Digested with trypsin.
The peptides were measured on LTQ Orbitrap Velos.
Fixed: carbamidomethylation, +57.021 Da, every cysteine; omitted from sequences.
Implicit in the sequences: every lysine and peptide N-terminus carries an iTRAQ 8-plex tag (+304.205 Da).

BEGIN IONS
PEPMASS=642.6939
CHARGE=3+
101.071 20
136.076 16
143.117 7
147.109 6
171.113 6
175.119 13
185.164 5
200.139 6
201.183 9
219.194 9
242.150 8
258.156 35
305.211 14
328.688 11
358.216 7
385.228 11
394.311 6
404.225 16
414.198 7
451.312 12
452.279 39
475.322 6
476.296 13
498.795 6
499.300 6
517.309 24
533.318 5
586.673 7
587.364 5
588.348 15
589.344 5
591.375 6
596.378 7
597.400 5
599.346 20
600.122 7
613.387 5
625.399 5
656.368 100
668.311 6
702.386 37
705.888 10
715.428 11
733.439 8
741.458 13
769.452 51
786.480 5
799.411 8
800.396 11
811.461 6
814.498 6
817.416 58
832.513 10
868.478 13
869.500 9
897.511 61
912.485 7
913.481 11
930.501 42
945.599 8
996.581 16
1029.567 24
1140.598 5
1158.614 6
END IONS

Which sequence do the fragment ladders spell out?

With m/z 642.6939 and charge 3+, the precursor has a neutral mass of 1925.060 Da.

Here is the y series, read from the C-terminus and starting from water plus a proton (19.018):
y1 175.119: +156.101 = R
y3 404.225: +229.106 = possibly Q + T
y4 517.309: +113.084 = L/I
y5 588.348: +71.039 = A
y6 702.386: +114.038 = N
y7 817.416: +115.030 = D
y8 930.501: +113.085 = L/I
y9 1029.567: +99.066 = V
Last y ion to MH+: 896.50 = a gap, not read here

b series, N-terminal end first, starting from the mass of a proton (1.007):
b1 452.279: +451.272 = F with the terminal +304.21
b2 599.346: +147.067 = F
b3 656.368: +57.022 = G
b4 769.452: +113.084 = L/I
b5 897.511: +128.059 = Q
b6 996.581: +99.070 = V

From these steps alone: FFGLQVLDNAL{229.106}R. Each L may be isoleucine.

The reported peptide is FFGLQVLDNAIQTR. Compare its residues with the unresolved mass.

The gap of 229.106 is QT, calculated 229.106.
The whole peptide comes to 1925.068 Da, against 1925.060 measured.

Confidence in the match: high, 99%
Peaks accounted for:
101.071: Q immonium
143.117: GL-28 internal
171.113: GL internal
175.119: y(1)
242.150: LQ internal
258.156: y(2)-18
305.211: tag ion
404.225: y(3)
414.198: LDNA internal
452.279: b(1)
499.300: y(4)-18
517.309: y(4)
588.348: y(5)
599.346: b(2)
656.368: b(3)
702.386: y(6)
741.458: a(4)
769.452: b(4)
799.411: y(7)-18
800.396: y(7)-17
817.416: y(7)
897.511: b(5)
912.485: y(8)-18
913.481: y(8)-17
930.501: y(8)
996.581: b(6)
1029.567: y(9)
1140.598: y(10)-17